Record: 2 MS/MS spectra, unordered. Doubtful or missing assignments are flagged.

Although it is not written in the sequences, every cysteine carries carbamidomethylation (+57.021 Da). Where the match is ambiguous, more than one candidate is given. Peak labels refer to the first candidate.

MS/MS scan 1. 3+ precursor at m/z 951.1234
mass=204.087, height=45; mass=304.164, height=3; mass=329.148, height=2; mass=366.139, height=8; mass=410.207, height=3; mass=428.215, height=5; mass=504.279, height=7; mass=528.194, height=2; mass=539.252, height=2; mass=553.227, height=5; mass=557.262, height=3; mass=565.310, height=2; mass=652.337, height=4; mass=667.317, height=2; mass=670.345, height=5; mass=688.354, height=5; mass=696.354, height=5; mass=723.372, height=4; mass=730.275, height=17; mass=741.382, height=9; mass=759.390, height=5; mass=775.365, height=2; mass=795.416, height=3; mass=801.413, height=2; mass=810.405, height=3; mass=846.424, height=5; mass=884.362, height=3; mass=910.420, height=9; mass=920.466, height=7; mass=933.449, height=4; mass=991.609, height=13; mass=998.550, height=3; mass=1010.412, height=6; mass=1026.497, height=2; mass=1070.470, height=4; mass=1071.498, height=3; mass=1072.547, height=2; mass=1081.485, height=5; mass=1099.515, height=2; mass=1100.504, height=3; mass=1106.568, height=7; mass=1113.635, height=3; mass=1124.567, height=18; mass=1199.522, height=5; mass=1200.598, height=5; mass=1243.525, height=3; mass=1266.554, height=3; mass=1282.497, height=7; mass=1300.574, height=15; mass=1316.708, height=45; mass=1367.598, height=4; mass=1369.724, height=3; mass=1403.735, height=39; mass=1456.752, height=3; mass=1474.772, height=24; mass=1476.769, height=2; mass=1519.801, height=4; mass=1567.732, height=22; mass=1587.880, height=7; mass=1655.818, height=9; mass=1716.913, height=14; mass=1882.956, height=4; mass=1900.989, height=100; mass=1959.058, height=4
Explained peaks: no assignments
Hits: unknown

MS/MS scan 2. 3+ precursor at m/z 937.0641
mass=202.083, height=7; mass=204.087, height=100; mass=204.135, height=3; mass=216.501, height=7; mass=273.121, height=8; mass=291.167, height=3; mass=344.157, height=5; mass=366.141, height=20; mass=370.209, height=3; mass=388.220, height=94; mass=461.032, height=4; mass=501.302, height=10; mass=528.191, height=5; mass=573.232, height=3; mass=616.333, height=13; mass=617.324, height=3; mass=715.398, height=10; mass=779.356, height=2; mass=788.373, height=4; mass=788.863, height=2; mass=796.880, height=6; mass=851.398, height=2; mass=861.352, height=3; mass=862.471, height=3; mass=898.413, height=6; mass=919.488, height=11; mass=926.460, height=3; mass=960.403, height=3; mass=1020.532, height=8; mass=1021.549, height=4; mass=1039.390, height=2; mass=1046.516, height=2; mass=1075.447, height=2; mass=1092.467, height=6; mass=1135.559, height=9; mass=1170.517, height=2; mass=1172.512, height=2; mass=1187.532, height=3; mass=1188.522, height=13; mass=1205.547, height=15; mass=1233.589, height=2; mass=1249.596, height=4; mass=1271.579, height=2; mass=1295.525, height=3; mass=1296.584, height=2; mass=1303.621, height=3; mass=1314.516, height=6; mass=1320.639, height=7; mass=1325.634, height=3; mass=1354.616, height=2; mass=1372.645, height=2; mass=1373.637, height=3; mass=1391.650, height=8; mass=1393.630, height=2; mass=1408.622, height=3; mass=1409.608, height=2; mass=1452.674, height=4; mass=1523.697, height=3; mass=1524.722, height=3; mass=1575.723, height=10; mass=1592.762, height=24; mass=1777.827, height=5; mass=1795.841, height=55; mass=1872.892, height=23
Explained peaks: 204.135 -> y2 | 291.167 -> y3 | 388.220 -> y4 | 501.302 -> y5 | 616.333 -> y6 | 715.398 -> y7 | 862.471 -> y8 | 919.488 -> y9 | 1020.532 -> y10 | 1135.559 -> y11 | 1249.596 -> y12 | 1320.639 -> y13 | 202.083 -> b2 | 273.121 -> b3 | 344.157 -> b4 | 573.232 -> b6 | 1092.467 -> b11 | 1205.547 -> b12 | 370.209 -> y4-18 | 1303.621 -> y13-17 | 861.352 -> b9-17 | 960.403 -> b10-17 | 1075.447 -> b11-17 | 1187.532 -> b12-18 | 1188.522 -> b12-17 | 204.087 -> HexNAc oxonium | 366.141 -> HexHexNAc oxonium | 528.191 -> Hex2HexNAc oxonium | 796.880 -> Y0^2+ | 898.413 -> Y1^2+ | 1592.762 -> Y0 | 1795.841 -> Y1
Hits: {"NSAAN(HexNAc2Hex5)DTGFVDIPSGK": "90%"}

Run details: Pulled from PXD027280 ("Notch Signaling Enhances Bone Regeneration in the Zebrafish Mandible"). Material from Danio rerio was analysed. Proteins were digested with trypsin. The instrument was Q Exactive HF. The peak lists were processed by MaxQuant, which moves fragments of known charge to their 1+ m/z.